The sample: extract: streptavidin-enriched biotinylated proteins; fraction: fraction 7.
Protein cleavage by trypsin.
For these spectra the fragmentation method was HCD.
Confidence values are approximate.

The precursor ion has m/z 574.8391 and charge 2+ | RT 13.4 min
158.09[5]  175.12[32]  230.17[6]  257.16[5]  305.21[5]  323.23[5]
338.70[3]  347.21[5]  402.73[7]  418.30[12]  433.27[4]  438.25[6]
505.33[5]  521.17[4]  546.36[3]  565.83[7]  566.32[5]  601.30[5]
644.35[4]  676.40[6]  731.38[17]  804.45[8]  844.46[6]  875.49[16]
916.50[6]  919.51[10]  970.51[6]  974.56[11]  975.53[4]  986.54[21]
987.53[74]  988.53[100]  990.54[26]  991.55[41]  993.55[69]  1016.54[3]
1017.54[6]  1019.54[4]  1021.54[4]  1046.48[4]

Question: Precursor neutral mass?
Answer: Using (m/z − 1.00728) × 2, the mass is 1147.664 Da.

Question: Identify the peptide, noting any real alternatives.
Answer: [TMTpro]-LSGNQAVR
Certainty: almost certain

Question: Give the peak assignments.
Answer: 175.12 [y1] | 731.38 [y7] | 875.49 [b6] | 418.30 [b1] | 974.56 [b7] | 804.45 [b5] | 565.83 [prec-H2O 2+] | 676.40 [b4] | 566.32 [prec-NH3 2+] | 305.21 [intact tag] | 257.16 [y2-NH3] | 505.33 [b2] | 158.09 [y1-NH3] | 644.35 [y6]

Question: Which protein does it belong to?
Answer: ATP-dependent 6-phosphofructokinase, muscle type (Pfkm, P47857), residues 338 to 345.

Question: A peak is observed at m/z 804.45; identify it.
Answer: The signal at m/z 804.45 is annotated b5: the first 5 residues (LSGNQ), charge 1+.